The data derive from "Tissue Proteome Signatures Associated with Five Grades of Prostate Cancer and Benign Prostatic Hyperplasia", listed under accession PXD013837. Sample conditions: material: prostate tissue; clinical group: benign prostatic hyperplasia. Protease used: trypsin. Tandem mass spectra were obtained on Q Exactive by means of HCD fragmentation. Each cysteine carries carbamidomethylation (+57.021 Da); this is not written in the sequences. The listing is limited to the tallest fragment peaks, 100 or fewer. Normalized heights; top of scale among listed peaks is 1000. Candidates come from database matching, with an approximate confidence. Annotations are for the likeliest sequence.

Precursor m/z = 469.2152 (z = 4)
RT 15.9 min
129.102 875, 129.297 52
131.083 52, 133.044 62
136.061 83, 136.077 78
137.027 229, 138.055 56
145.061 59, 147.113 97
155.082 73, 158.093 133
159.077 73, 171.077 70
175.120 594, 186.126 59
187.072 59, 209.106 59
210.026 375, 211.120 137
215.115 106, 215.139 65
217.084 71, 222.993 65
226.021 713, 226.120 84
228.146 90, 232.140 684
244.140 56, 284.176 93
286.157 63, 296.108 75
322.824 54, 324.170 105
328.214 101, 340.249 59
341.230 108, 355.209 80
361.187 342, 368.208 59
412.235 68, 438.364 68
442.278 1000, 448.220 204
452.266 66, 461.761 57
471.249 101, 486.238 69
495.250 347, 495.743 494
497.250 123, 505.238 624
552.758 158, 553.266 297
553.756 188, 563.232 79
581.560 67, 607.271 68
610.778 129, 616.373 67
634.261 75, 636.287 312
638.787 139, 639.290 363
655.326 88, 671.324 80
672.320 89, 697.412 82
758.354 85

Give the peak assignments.
175.120 -> y1 +R, 232.140 -> y2 +G, 361.187 -> y3 +E, 448.220 -> y4 +S, 505.238 -> y5 +G, 495.250 -> y10^2, 552.758 -> y11^2 +D, 638.787 -> y13^2 +GD, 155.082 -> b2 +GP, 368.208 -> b4 +RG, 497.250 -> b5 +E, 655.326 -> b7 +TG, 607.271 -> b12^2, 158.093 -> y1-NH3, 215.115 -> y2-NH3, 758.354 -> y8-H2O, 486.238 -> y10-H2O^2

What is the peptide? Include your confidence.
GPRGETGDDGRDGVGSEGR
Certainty: 0.99